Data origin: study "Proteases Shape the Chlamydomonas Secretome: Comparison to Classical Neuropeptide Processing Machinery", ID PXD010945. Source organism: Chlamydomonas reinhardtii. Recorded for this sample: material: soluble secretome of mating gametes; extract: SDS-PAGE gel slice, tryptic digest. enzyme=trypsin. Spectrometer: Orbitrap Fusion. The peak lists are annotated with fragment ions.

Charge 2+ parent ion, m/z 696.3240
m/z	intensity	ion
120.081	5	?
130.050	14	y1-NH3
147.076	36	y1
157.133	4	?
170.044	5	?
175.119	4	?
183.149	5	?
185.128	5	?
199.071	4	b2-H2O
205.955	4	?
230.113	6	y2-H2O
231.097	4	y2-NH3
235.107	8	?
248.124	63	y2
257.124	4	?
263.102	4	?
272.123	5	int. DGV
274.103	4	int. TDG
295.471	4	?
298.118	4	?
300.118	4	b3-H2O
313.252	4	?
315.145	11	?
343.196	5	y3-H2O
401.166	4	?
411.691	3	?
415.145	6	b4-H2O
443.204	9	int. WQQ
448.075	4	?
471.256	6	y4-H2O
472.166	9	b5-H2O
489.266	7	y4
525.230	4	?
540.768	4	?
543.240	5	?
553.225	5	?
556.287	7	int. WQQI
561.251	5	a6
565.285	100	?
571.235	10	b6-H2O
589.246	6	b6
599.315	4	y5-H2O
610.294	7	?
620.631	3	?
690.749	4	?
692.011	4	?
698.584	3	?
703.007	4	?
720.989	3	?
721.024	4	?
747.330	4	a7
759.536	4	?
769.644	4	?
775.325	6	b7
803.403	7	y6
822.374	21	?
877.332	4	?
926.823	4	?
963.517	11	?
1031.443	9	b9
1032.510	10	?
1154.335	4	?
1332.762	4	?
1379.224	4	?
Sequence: ESTDGVWQQITQ
Confidence: 99%
PTMs: none
Precursor error: -2.2 ppm
Intensity explained: 44%
Backbone bonds with an ion: 6 of 11
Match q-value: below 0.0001
Observed mass: 1390.633 Da
Order not fixed by the main ion series: E1-V6